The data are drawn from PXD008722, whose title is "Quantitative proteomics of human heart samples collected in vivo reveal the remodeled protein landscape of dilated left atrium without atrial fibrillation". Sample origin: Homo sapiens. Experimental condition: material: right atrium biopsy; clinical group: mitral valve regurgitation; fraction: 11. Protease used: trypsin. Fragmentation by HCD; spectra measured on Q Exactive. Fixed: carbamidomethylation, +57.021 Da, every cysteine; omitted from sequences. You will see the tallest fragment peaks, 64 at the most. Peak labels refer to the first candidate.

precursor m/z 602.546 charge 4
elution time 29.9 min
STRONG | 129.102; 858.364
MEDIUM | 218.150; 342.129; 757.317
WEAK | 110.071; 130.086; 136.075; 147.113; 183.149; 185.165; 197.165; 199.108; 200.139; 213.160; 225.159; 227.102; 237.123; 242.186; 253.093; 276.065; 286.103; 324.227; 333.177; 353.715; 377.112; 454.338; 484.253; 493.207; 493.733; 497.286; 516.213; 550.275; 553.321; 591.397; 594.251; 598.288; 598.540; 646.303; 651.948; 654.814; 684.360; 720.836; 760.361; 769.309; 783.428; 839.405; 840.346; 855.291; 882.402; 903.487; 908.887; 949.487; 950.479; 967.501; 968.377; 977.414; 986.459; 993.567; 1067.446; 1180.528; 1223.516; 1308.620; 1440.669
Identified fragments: 147.113 y1 +K; 218.150 y2 +A; 333.177 y3 +D; 493.207 y4 +C; 594.251 y5 +T; 757.317 y6 +Y; 858.364 y7 +T; 986.459 y8 +K; 493.733 y8++; 550.275 y9++ +I; 1440.669 y12 +PED; 720.836 y12++; 908.887 y15++ +DCT; 977.414 y16++ +H; 651.948 y16+++; 760.361 y19+++ +LVI; 242.186 b2 +KL; 454.338 b4 +VI; 591.397 b5 +H; 353.715 b6++ +D; 967.501 b8 +CT; 484.253 b8++; 1308.620 b11 +PED; 654.814 b11++; 129.102 y1-H2O; 130.086 y1-NH3; 200.139 y2-H2O; 840.346 y7-H2O; 225.159 b2-NH3; 324.227 b3-NH3; 949.487 b8-H2O; 950.479 b8-NH3; 646.303 b11-NH3++; 598.288 precursor-NH3++++; 185.165 LV-CO internal; 199.108 TP internal; 213.160 LV internal; 227.102 PE internal; 253.093 HD internal; 276.065 DC internal; 342.129 PED internal; 377.112 DCT internal; 684.360 PEDIKT internal; 110.071 immonium H; 136.075 immonium Y; 598.540 precursor-NH3++++ 13C
Proposed peptide: KLVIHDCTPEDIKTYTCDAK
P(correct): 99%
Alternatives: none found
Mods: only the fixed ones | Monoisotopic mass: 2406.1559 Da | Matched intensity: 85% | Bonds covered: 15 of 19 | Protein match: Titin (TTN, Q8WZ42) | Observed mass: 2406.155 Da | Order not fixed by the main ion series: V3-I4, C7-T8, P9-D11